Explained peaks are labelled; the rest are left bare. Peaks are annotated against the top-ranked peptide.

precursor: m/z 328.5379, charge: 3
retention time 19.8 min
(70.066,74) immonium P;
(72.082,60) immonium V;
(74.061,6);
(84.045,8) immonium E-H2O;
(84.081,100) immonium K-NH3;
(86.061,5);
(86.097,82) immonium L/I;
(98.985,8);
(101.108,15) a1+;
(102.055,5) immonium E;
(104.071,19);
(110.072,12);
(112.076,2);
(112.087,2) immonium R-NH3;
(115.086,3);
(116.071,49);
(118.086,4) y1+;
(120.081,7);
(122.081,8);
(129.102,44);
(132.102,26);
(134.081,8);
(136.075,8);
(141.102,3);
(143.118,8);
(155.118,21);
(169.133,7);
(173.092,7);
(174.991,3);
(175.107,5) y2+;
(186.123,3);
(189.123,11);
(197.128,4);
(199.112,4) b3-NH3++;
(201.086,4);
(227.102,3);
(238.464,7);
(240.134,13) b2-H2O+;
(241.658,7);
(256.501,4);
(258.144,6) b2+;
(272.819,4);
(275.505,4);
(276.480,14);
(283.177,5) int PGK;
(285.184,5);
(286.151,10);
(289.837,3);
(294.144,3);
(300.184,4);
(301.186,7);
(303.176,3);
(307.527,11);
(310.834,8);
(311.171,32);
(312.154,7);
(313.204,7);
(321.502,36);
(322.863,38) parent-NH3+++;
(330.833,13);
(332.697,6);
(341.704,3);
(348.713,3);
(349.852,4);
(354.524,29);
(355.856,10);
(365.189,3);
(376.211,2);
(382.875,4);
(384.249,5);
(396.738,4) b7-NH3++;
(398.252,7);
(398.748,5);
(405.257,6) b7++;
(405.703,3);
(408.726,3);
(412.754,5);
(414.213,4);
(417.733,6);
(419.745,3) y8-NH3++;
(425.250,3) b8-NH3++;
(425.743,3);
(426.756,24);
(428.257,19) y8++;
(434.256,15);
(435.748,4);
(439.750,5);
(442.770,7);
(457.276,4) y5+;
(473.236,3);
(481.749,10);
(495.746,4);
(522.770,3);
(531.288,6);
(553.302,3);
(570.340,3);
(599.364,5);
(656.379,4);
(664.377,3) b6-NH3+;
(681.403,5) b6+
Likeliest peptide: KERIPGKGV
Conf.: firm, 99%
Alternatives: none found
Modified residues: none; Backbone bonds with an ion: 6 of 8; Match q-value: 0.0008; Organism: Homo sapiens; Stretches of unproven order: R3-I4, P5-G6

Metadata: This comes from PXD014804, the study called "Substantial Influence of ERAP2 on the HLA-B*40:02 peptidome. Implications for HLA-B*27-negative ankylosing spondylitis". Sample from Homo sapiens. The peptides were not produced by a protease digestion step. Mass spectrometer Q Exactive, fragmentation HCD.